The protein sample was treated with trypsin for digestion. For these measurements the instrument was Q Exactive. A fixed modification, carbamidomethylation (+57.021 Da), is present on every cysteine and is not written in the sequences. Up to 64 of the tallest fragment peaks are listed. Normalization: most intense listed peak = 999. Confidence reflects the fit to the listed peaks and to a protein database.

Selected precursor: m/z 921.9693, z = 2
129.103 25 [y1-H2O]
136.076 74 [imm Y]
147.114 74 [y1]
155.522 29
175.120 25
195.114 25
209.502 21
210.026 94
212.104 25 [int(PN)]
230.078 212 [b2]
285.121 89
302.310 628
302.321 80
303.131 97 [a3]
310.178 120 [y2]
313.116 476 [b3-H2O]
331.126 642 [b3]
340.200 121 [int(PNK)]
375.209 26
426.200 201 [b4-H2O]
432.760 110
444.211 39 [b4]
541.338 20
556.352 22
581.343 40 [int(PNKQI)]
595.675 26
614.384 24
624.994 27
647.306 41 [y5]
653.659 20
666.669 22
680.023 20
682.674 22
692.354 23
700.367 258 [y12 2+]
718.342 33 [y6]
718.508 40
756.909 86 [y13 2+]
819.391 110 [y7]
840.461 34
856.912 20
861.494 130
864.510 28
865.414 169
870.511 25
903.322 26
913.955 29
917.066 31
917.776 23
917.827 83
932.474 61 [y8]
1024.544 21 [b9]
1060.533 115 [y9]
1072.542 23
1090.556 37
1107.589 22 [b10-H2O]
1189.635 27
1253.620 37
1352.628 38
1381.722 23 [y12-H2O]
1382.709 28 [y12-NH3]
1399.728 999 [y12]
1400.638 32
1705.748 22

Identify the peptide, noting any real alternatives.
DNTIPNKQITASSYYK [very strong]

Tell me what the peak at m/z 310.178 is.
The peak at m/z 310.178 comes from y2, that is, the last 2 residues (YK), charge 1+.

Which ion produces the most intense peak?
At m/z 1399.728: y12, corresponding to the last 12 residues (PNKQITASSYYK), charge 1+.

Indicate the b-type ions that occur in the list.
b2, b3, b4 and b9.

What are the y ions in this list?
y1, y2, y5, y6, y7, y8, y9, y12 and y13.